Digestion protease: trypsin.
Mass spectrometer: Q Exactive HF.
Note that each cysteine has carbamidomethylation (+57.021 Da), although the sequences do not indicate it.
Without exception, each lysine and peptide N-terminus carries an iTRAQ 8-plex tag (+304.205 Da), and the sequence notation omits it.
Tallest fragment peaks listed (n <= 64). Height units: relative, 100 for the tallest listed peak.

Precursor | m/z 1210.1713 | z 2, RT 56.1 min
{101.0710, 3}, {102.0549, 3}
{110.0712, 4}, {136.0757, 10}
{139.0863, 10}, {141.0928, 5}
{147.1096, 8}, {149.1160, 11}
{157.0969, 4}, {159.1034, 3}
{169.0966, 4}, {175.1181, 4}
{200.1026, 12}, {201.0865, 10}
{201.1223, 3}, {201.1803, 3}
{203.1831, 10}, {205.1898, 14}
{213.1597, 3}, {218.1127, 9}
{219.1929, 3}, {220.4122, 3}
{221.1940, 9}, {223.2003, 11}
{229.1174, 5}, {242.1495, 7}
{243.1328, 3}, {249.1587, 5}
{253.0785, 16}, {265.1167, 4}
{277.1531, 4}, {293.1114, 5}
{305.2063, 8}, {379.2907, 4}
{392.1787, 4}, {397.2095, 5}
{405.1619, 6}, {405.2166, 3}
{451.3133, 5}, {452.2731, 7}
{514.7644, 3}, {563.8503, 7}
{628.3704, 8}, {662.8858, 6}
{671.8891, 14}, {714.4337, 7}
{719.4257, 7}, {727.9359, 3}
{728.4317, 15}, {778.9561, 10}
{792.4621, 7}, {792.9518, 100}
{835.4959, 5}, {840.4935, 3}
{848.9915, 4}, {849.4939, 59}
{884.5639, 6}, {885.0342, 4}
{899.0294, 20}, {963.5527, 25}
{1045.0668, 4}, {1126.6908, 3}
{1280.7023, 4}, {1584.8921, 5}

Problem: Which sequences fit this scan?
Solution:
1) FKLEESLELVEYLQA (prob. 99%)

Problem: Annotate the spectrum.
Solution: 792.9518 (b8++), 849.4939 (b9++), 963.5527 (b11++), 899.0294 (b10++), 728.4317 (b7++), 200.1026 (y2-H2O), 201.0865 (y2-NH3), 136.0757 (imm(Y)), 218.1127 (y2), 242.1495 (LQ internal), 452.2731 (b1), 719.4257 (b7-H2O++), 884.5639 (b2), 1584.8921 (b8), 293.1114 (EY internal), 249.1587 (YL-CO internal), 229.1174 (VE internal), 1045.0668 (b12++), 277.1531 (YL internal), 392.1787 (VEY internal), 265.1167 (EY-CO internal), 840.4935 (b9-H2O++), 1126.6908 (b4), 243.1328 (LE internal), 101.0710 (imm(Q)), 102.0549 (imm(E)), 213.1597 (LV internal), 201.1223 (SL internal)

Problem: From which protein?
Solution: Serpin 3 (A0A0A0U6U7), residues 306 to 320 (other genes whose proteins hold it: 1).

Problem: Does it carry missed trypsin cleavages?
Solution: Uncut after K2; total 1.